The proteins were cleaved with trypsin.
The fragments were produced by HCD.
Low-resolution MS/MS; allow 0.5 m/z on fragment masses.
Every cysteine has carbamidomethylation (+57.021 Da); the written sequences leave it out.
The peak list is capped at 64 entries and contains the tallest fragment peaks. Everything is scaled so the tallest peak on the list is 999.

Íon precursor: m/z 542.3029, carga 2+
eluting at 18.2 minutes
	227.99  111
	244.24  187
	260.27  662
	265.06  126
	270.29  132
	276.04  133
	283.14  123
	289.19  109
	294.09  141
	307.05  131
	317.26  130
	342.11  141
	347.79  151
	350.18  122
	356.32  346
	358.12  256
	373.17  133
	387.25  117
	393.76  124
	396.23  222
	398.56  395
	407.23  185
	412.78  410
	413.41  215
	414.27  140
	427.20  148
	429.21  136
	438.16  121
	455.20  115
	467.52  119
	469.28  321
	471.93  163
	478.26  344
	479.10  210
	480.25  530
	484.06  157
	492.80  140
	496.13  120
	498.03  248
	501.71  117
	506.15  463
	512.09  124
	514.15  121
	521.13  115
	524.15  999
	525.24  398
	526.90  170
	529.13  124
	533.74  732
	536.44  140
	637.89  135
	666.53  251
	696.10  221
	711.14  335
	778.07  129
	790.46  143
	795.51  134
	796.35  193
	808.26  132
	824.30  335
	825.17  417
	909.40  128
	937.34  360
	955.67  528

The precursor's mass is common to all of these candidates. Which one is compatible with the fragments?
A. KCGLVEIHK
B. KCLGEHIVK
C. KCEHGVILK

The answer is C, KCEHGVILK. Tally of matched b and y ions: 7 for A, 9 for B and 18 for C.

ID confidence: 0.99
Annotation: y2 260.27 | b2 289.19 | b6++ or y3-NH3 356.32 | y3 373.17 | y7++ 398.56 | b7++ 412.78 | b8++ or y8-H2O++ 469.28 | y8++ 478.26 | y6 666.53 | b6 711.14 | y7 795.51 | b7 824.30 | b8 937.34 | y8 955.67